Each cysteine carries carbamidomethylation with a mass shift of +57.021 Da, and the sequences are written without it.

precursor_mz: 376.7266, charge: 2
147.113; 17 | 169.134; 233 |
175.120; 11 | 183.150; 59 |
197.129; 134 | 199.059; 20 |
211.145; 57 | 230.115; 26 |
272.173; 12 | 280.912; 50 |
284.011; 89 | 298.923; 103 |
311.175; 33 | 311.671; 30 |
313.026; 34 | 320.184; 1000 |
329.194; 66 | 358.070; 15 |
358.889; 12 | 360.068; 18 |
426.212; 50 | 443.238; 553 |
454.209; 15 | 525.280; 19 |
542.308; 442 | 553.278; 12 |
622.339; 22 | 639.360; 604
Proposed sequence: IPVNGPR 0.99
Theoretical neutral mass: 751.4341 Da | Explained intensity: 89% | Neutral mass: 751.439 Da | Order not shown by the fragments: none
Fragment matches:
147.113; 17 = unknown | 169.134; 233 = int(PV-CO) |
175.120; 11 = y1+ | 183.150; 59 = a2+ |
197.129; 134 = int(PV) | 199.059; 20 = unknown |
211.145; 57 = b2+ | 230.115; 26 = unknown |
272.173; 12 = y2+ | 280.912; 50 = unknown |
284.011; 89 = unknown | 298.923; 103 = unknown |
311.175; 33 = int(PVN) | 311.671; 30 = y6-NH3++ |
313.026; 34 = unknown | 320.184; 1000 = y6++ |
329.194; 66 = y3+ | 358.070; 15 = unknown |
358.889; 12 = unknown | 360.068; 18 = unknown |
426.212; 50 = y4-NH3+ | 443.238; 553 = y4+ |
454.209; 15 = unknown | 525.280; 19 = y5-NH3+ |
542.308; 442 = y5+ | 553.278; 12 = unknown |
622.339; 22 = y6-NH3+ | 639.360; 604 = y6+

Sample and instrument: The sample was obtained from Homo sapiens. Which fragmentation method? HCD.